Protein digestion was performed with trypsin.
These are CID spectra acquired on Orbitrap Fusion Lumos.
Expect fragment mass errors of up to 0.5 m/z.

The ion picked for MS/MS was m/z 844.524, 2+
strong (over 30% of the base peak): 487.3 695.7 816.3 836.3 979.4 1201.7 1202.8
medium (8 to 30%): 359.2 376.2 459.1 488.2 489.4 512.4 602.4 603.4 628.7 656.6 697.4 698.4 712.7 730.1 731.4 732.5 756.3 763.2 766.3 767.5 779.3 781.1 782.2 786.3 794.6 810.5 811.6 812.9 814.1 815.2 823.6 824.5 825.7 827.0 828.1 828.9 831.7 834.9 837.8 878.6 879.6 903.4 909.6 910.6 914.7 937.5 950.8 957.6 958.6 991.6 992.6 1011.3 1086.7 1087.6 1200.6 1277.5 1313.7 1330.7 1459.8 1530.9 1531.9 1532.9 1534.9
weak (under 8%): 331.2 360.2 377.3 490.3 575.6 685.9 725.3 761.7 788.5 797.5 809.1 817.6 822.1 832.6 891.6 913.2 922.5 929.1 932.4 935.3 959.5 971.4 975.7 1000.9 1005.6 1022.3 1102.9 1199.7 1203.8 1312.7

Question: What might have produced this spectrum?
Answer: [TMT6plex]-EQPLLFELLK[TMT6plex]
Confidence: 99%

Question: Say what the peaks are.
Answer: b2 (487.3) | y8 (1201.7) | y1 (376.2) | b5 (810.5) | y3 (602.4) | b4 (697.4) | y5 (878.6) | y4 (731.4) | b1 (359.2) | y7-H2O or b7 (1086.7) | y6 (991.6) | b6 (957.6) | y3 isotope (603.4) | b4 isotope (698.4) | y1 isotope (377.3) | a1 (331.2) | b8 (1199.7) | b9 (1312.7)

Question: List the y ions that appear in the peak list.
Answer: y1, y3, y4, y5, y6 and y8.